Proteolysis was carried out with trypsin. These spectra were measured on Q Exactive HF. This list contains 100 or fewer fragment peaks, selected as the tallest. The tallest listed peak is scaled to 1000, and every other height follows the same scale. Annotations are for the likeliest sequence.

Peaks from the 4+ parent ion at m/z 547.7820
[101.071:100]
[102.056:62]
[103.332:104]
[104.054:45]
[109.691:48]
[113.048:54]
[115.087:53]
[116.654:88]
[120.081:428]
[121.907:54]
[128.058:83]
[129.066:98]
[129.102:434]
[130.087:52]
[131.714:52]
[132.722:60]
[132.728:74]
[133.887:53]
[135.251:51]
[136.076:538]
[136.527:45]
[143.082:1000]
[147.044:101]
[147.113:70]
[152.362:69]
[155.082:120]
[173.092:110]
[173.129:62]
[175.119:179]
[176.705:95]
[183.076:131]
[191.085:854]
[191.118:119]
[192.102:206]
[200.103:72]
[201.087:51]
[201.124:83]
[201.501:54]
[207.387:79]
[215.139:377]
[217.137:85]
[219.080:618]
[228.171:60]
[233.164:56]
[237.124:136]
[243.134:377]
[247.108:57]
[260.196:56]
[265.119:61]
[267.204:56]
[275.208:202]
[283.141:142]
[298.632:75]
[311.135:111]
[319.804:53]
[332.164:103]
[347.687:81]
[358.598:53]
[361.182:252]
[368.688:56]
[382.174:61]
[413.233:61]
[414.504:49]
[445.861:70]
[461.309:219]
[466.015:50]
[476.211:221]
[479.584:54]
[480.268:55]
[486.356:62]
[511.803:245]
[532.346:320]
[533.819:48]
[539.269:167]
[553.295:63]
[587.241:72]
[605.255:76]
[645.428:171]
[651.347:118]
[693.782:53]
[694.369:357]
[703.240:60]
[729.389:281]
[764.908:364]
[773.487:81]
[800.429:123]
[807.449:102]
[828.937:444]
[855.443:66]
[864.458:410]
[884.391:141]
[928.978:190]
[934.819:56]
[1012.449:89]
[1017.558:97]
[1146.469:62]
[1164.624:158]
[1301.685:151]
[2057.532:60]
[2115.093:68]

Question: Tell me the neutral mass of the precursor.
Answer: From (m/z − 1.00728) × 4 we get 2187.099 Da.

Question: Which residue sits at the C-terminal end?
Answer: That is lysine (K).

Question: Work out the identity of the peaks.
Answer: 147.113 (y1+ +K), 275.208 (y2+ +K), 461.309 (y4+ +SV), 532.346 (y5+ +A), 645.428 (y6+ +L), 773.487 (y7+ +Q), 1017.558 (y9+ +ED), 1164.624 (y10+ +F), 1301.685 (y11+ +H), 651.347 (y11++), 729.389 (y13++ +GV), 764.908 (y14++ +A), 800.429 (y15++ +A), 828.937 (y16++ +G), 864.458 (y17++ +A), 928.978 (y18++ +E), 219.080 (b2+ +SM), 332.164 (b3+ +I), 129.102 (y1-H2O+), 130.087 (y1-NH3+), 191.085 (a2+), 200.103 (int AGA), 101.071 (immonium Q), 102.056 (immonium E), 104.054 (immonium M), 120.081 (immonium F)

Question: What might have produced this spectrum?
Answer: SMIEAGAAGVHFEDQLASVKK (high)

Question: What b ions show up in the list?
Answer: b2 and b3.